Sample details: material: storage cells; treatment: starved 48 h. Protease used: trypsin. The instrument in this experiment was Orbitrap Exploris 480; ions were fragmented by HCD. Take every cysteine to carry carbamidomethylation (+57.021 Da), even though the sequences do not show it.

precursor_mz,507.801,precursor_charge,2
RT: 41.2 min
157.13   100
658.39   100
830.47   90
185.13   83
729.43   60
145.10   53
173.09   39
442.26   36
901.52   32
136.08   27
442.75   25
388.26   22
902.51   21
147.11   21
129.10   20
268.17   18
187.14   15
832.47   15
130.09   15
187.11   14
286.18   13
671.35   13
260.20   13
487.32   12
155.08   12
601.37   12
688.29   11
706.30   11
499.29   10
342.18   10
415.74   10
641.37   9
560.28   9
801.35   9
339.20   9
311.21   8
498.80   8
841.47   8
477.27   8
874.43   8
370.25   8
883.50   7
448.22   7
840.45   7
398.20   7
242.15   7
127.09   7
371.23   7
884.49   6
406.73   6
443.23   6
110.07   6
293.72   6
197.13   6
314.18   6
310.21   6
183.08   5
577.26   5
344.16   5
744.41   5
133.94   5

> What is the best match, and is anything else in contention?
* LATAGNVQLK - almost certain, 99%

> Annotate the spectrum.
129.10 is y1-H2O; 130.09 is y1-NH3; 145.10 is internal AT-CO; 147.11 is y1; 155.08 is internal AT-H2O; 157.13 is a2; 173.09 is internal AT; 185.13 is b2; 242.15 is internal QL; 260.20 is y2; 268.17 is b3-H2O; 286.18 is b3; 339.20 is b4-H2O; 342.18 is internal NVQ; 344.16 is internal TAGN; 370.25 is y3-H2O; 371.23 is y3-NH3; 388.26 is y3; 406.73 is y8-H2O^2; 415.74 is y8^2; 442.26 is y9-H2O^2; 487.32 is y4; 498.80 is precursor-H2O^2; 499.29 is precursor-H2O^2 13C; 601.37 is y5; 641.37 is y6-NH3; 658.39 is y6; 729.43 is y7; 830.47 is y8; 883.50 is y9-H2O; 884.49 is y9-NH3; 901.52 is y9